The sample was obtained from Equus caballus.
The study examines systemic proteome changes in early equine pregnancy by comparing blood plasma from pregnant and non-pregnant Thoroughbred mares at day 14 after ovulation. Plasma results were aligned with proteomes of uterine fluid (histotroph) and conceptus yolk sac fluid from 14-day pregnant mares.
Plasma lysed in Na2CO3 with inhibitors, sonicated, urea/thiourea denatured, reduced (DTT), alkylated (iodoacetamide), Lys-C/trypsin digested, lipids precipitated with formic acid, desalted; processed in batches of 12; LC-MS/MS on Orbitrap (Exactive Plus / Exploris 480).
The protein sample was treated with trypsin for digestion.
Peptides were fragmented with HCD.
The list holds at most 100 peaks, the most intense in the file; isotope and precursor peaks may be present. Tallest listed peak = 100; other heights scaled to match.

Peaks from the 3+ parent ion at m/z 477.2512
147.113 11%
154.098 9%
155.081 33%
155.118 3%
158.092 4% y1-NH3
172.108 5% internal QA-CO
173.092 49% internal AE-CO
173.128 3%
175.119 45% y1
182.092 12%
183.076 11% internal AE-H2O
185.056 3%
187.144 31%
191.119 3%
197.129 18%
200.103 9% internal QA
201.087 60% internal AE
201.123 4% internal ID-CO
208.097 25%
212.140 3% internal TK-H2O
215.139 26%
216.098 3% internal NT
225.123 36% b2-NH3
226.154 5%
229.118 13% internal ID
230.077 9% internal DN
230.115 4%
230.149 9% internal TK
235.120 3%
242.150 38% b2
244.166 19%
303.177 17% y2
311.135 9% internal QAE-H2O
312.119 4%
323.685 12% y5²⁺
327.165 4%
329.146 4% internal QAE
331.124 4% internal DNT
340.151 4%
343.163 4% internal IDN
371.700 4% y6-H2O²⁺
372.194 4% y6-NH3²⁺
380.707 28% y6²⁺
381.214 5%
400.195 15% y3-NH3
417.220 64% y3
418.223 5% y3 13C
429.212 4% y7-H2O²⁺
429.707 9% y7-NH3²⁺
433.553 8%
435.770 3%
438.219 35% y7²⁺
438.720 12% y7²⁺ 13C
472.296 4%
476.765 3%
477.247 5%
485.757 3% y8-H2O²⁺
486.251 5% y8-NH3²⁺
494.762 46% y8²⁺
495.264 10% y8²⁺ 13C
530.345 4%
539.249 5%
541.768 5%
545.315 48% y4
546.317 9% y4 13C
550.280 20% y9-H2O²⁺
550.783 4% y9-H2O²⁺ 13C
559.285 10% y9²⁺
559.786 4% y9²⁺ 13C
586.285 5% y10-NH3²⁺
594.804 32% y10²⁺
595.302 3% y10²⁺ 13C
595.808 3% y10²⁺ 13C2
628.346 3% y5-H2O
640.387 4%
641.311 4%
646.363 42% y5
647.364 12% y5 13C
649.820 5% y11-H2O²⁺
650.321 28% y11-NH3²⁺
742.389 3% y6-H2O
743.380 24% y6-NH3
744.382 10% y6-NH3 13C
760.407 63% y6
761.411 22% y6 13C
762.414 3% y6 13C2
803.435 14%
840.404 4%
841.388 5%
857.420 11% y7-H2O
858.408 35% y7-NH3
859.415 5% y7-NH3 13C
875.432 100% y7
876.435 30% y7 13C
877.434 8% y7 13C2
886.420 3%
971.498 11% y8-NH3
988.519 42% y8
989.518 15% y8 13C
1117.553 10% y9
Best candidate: LQAEIDNTKNQR
Reliability: secure, 99%
Runners-up: none in contention
PTMs: none
Elemental formula: C58H100N20O22
Bonds covered: 10 of 11
Protein match: Keratin, type II cytoskeletal 7 (KRT7, A0A5F5Q155)
Location: 318-329
Organism: Equus caballus
Neutral mass: 1428.732 Da
Stretches of unproven order: L1-Q2